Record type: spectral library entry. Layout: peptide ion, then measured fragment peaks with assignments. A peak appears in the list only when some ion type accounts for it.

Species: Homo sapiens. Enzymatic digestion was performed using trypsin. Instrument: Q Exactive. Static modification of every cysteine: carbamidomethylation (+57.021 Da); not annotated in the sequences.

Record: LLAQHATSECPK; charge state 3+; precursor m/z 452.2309
110.071 54 imm H
199.181 100 a(2)
200.102 10 int. AQ
209.103 14 int. HA
227.175 12 b(2)
244.165 60 y(2)
465.209 50 y(8)++
520.233 14 y(9)-H2O++
520.726 10 y(9)-NH3++
546.299 24 b(5)-NH3
564.760 23 y(10)++
621.295 12 y(11)++
621.799 15 y(11)++ isotope
721.318 40 y(6)
792.351 17 y(7)
929.397 12 y(8)
ID confidence: 99%